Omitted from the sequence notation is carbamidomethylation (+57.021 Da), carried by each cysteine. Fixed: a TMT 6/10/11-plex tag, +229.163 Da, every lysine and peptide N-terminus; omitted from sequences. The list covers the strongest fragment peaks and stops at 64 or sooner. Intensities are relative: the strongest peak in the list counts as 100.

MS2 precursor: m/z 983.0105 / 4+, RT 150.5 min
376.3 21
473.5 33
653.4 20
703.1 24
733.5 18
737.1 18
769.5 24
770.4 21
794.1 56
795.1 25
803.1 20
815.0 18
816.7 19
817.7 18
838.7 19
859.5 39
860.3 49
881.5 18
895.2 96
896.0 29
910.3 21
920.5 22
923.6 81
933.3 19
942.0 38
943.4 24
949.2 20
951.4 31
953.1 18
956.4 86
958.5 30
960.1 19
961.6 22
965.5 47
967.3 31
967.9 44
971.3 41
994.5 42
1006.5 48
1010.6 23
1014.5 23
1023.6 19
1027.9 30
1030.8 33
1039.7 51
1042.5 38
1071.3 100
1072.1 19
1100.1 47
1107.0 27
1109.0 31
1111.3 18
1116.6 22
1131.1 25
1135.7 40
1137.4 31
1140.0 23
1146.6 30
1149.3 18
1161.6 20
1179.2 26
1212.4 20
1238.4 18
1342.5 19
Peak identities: y1 +K 376.3 | y17++ 1042.5 | y18++ +G 1071.3 | y19++ +A 1107.0 | b6 859.5 | b7 +M[+15.9949] 1006.5 | b8 +E 1135.7 | b16++ 923.6 | b20++ 1149.3 | b17-H2O++ 971.3
Best candidate: DLDQASM[+15.9949]EAVVSLLAGLPLQPEEGDGVELMEAK
Certainty: 85%
Also possible: DLDQASMEAVVSLLAGLPLQPEEGDGVELM[+15.9949]EAK - 5%
The site of the modification is ambiguous.
Theoretical neutral mass: 3928.0103 Da; Share of listed intensity explained: 23%; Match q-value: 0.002; Protein match: Neurofibromin (NF1, P21359); Organism: Homo sapiens; Observed mass: 3928.013 Da; Residues the ladder does not order: D1-S6, A9-L14, L17-Q20, P21-A32

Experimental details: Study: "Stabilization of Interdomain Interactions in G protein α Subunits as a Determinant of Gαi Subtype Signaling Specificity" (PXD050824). Source species: Homo sapiens. Proteolysis: trypsin. Instrument: Orbitrap Fusion; fragmentation: CID. Fragments were measured at unit resolution, so match them within 0.5 m/z.